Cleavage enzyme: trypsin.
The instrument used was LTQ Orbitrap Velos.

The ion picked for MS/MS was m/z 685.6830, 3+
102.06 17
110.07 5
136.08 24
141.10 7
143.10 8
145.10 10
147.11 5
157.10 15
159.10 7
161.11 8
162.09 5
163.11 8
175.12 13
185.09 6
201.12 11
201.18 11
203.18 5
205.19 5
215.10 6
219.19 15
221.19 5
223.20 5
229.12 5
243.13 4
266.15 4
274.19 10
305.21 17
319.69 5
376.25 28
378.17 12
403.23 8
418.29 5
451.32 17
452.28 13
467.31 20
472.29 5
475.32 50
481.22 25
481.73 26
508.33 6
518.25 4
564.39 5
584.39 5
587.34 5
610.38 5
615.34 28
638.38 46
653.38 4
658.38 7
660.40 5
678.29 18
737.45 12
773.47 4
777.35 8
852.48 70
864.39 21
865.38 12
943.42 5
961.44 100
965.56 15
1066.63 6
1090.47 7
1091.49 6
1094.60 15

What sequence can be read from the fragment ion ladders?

The precursor ion (m/z 685.6830, charge 3+) has a neutral mass of 2054.027 Da.

y ladder from the C-terminus, baseline water + proton = 19.018:
y1 175.12: +156.10 = R
y2 274.19: +99.07 = V
y3 403.23: +129.04 = E
y4 518.25: +115.02 = D
y5 678.29: +160.04 = C(+57.02)
y6 777.35: +99.06 = V
y7 864.39: +87.04 = S
y8 961.44: +97.05 = P
y9 1090.47: +129.03 = E
From the final y ion to the full peptide (MH+): 964.56 = unidentified residues

b-ion series, N-terminus onward, starting at 1.007 (a proton):
b1 376.25: +375.24 = A with the terminal +304.21
b2 475.32: +99.07 = V
b3 638.38: +163.06 = Y
b4 737.45: +99.07 = V
b5 852.48: +115.03 = D
b6 965.56: +113.08 = L/I
b7 1094.60: +129.04 = E

The match is [iTRAQ8plex]-AVYVDLEPSVC[Carbamidomethyl]DEVR (calculated mass 2054.030 Da). The masses do not tell L from I, so that choice is not read from the ladders.

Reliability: confident, 99%
Labelled peaks: 961.44: y8, 852.48: b5, 475.32: b2, 638.38: b3, 376.25: b1, 481.73: y8^2 13C, 481.22: y8^2, 136.08: immonium Y, 864.39: y7, 678.29: y5, 102.06: immonium E, 1094.60: b7, 157.10: internal-PS-28, 965.56: b6, 175.12: y1, 737.45: b4, 378.17: internal-YVD, 201.12: internal-DL-28, 274.19: y2, 777.35: y6, 403.23: y3, 1090.47: y9, 185.09: internal-PS, 215.10: internal-VD, 229.12: internal-DL, 943.42: y8-18, 610.38: a3, 518.25: y4, 243.13: internal-LE